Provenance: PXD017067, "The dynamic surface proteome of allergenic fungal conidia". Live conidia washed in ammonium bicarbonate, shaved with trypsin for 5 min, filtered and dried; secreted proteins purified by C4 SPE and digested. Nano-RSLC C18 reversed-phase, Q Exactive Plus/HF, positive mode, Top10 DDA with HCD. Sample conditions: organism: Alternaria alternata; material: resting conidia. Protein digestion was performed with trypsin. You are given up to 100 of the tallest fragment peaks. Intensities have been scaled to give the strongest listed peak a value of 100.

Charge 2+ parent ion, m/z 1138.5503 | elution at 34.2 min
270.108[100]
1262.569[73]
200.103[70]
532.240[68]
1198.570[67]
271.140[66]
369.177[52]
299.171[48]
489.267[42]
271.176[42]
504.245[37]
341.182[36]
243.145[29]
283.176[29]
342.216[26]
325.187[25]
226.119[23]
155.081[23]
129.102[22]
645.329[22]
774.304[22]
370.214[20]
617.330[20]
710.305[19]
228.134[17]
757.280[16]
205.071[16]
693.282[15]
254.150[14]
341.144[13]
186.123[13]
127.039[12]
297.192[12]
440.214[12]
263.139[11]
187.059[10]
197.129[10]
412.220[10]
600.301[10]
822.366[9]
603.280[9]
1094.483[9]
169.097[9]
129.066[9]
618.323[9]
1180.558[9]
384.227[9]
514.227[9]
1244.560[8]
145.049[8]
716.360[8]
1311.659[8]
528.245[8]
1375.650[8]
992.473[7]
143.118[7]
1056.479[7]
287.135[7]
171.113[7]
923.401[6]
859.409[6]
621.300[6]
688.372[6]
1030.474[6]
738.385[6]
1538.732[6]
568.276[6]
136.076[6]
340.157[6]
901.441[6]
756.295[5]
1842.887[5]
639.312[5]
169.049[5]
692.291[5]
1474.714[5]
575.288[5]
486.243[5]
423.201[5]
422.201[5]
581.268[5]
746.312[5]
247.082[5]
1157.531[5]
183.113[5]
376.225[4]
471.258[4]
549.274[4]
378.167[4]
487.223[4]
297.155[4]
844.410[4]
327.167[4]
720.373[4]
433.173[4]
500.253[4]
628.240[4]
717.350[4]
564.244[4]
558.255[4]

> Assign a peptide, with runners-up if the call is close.
1) AGAVAPGDVYIPAGNTGM(+15.99)EPGKTS 99%

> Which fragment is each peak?
270.108 int. PGD
1262.569 y13
200.103 b3
532.240 int. PGDVY
1198.570 y13-CH4SO
369.177 int. PGDV
299.171 b4
489.267 y5
271.176 a4
283.176 int. PGK
342.216 a5
325.187 int. VAPG
226.119 int. APG
645.329 int. PGDVYI
370.214 b5
228.134 int. GAV
341.144 int. APGD
412.220 int. EPGK
600.301 y6-H2O
822.366 y8
1094.483 y11
129.066 b2
384.227 int. PGKT
1244.560 y13-H2O
1311.659 y14-CH4SO
1375.650 y14
621.300 b8-H2O
1030.474 y21-NH3²⁺
738.385 b9
1538.732 y15
136.076 imm Y
901.441 b10
1842.887 y19-CH4SO
639.312 b8
1474.714 y15-CH4SO
376.225 int. VYI
471.258 y5-H2O
378.167 int. DVY
720.373 b9-H2O

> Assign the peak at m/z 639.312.
At m/z 639.312: b8, corresponding to the first 8 residues (AGAVAPGD), charge 1+.

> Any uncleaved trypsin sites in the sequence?
1, namely after K22.

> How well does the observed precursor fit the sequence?
theoretical_mz=1138.5468; error=+3.1 ppm.